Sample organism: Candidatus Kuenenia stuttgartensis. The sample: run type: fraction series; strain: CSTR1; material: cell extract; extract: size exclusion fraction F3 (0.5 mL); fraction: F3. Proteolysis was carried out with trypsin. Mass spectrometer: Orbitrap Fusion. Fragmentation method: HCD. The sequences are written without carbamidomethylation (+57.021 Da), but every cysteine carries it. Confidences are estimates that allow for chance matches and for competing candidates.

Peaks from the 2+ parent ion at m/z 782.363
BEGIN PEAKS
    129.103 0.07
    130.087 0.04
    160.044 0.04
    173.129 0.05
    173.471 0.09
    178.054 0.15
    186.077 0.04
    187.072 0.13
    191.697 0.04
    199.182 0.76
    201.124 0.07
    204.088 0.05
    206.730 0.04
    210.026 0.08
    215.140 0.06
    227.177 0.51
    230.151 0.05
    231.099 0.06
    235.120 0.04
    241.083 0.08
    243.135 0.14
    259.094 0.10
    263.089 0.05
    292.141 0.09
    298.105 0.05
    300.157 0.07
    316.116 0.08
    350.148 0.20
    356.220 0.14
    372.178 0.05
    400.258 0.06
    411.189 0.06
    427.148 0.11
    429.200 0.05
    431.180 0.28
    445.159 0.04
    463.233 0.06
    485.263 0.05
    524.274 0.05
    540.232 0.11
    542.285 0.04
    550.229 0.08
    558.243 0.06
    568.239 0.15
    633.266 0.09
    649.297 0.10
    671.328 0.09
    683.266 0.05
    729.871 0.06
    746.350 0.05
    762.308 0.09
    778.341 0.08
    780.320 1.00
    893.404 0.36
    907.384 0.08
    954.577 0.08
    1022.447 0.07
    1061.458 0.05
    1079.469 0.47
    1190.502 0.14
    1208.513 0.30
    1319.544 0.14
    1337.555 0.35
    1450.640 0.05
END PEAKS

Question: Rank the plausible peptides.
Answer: LLEEGELPDHPADE
Confidence in the match: near certain, 99%
Competing matches: none

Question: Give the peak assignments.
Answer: 780.320: y7, 199.182: a2, 227.177: b2, 1079.469: y10, 893.404: y8, 1337.555: y12, 1208.513: y11, 431.180: y4, 350.148: internal PDH, 568.239: y5, 1190.502: y11-H2O, 1319.544: y12-H2O, 243.135: internal LE, 356.220: b3, 187.072: internal EG, 259.094: internal EE, 671.328: b6, 633.266: internal PDHPAD, 762.308: y7-H2O, 550.229: y5-H2O, 316.116: y3-H2O, 241.083: internal EE-H2O, 1022.447: y9, 300.157: internal GEL, 463.233: internal LPDH, 215.140: internal LE-CO, 231.099: internal EE-CO, 1061.458: y10-H2O, 1450.640: y13, 372.178: internal LEE, 485.263: b4, 683.266: y6, 429.200: internal LEEG, 524.274: b5-H2O, 263.089: y2, 235.120: internal HP, 445.159: internal EEGE, 542.285: b5